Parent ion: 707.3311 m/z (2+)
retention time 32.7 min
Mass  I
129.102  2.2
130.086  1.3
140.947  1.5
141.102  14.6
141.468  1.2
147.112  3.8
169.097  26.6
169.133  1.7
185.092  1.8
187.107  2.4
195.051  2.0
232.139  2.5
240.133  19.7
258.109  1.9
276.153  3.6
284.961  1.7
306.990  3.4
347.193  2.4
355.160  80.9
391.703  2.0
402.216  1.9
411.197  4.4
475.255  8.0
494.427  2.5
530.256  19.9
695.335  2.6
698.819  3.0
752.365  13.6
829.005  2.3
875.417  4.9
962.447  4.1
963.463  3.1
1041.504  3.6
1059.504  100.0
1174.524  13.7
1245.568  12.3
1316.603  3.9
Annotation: 147.112 = y1 +K, 276.153 = y2 +E, 347.193 = y3 +A, 475.255 = y4 +Q, 875.417 = y8, 962.447 = y9 +S, 1059.504 = y10 +P, 530.256 = y10^2, 1174.524 = y11 +D, 1245.568 = y12 +A, 1316.603 = y13 +A, 169.097 = b2 +PA, 240.133 = b3 +A, 355.160 = b4 +D, 129.102 = y1-18, 130.086 = y1-17, 1041.504 = y10-18, 141.102 = a2, 698.819 = precursor-17^2, 185.092 = internal PS, 258.109 = internal AAD
Peptide candidates:
1. PAADPSGSQQQAEK: near certain
Mods: none
Chemical formula: C57H92N18O24
Mass error: -3.9 ppm
Matched intensity: 87%
Backbone bonds with an ion: 10 of 13
Source protein: Lymphocyte transmembrane adapter 1 (LAX1, Q8IWV1)
Position in protein: 298-311
Observed mass: 1412.648 Da

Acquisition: Material from Homo sapiens was analysed. The fragments were produced by HCD.